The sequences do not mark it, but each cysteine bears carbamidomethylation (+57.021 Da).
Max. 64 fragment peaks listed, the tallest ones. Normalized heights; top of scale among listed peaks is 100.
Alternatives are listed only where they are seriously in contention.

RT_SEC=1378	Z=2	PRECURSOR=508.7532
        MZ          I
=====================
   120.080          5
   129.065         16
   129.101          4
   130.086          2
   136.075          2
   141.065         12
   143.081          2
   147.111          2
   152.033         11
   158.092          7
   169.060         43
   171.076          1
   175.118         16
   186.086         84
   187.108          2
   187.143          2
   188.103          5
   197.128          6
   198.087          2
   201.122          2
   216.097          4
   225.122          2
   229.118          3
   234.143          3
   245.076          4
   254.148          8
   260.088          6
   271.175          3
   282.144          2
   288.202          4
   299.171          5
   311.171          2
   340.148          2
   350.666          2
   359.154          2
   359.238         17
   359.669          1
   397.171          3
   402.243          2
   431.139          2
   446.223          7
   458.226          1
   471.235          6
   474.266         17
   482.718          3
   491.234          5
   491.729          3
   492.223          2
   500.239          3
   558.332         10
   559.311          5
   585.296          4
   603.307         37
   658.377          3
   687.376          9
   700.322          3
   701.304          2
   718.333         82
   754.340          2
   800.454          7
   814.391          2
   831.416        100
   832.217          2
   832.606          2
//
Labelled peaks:
  158.092 a2
  169.060 b2-NH3
  175.118 y1
  186.086 b2
  201.122 internal-LD-CO
  229.118 internal-LD
  245.076 internal-DE
  271.175 a3
  282.144 b3-NH3
  288.202 y2
  299.171 b3
  350.666 y6-H2O^2+
  359.238 y3
  359.669 y6^2+
  397.171 b4-NH3
  431.139 internal-DEDA
  471.235 y8-H2O^2+
  474.266 y4
  500.239 parent-NH3^2+
  585.296 y5-H2O
  603.307 y5
  700.322 y6-H2O
  701.304 y6-NH3
  718.333 y6
  814.391 y7-NH3
  831.416 y7
Ranking:
* GQLDEDALR (99%)
Mods: none | Elemental formula: C41H69N13O17 | Mass error: -1.6 ppm | Intensity explained: 73% | Source protein: SWI/SNF-related matrix-associated actin-dependent regulator of chromatin subfamily A containing DEAD/H box 1 homolog (smrd-1, G5EDG2) | Protein's organism: Caenorhabditis elegans | Observed mass: 1015.492 Da | Order not fixed by the main ion series: G1-Q2

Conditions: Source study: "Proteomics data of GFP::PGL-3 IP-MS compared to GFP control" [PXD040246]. The sample material stems from Caenorhabditis elegans. Protein cleavage by trypsin. How were the spectra acquired? On Orbitrap Exploris 480, using HCD.